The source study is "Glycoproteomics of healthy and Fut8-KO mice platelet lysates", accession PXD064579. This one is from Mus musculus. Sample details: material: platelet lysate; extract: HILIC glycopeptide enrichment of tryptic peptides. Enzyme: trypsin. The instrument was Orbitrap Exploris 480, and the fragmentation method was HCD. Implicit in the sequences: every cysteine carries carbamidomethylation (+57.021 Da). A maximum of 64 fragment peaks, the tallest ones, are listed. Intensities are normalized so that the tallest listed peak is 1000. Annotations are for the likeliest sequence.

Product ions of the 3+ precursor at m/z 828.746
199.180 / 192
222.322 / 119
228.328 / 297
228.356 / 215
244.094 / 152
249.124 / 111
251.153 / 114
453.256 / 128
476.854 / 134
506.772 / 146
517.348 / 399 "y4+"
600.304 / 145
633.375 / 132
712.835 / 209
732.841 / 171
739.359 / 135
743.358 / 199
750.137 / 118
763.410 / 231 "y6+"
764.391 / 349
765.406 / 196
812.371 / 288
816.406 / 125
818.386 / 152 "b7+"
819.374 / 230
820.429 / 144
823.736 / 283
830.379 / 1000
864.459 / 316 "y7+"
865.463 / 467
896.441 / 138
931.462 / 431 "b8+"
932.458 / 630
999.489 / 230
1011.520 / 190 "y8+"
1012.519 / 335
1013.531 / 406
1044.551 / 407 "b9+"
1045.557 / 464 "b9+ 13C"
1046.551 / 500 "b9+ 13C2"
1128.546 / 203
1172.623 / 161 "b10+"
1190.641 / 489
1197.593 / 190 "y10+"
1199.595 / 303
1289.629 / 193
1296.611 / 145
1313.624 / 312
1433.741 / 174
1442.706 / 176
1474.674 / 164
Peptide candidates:
- CSVIRDSLLQDGEFTMDLRTK (prob. 90%)
Modified residues: only the fixed ones; Molecular formula: C104H174N30O36S2; Calculated monoisotopic mass: 2483.2148 Da; Backbone bonds with an ion: 9 of 20; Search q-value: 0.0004; Protein: Profilin-1 (Pfn1, P62962); Location: 71-91; Neutral mass: 2483.216 Da; Order taken from the database: C1-S7, G12-E13, M16-D17, L18-K21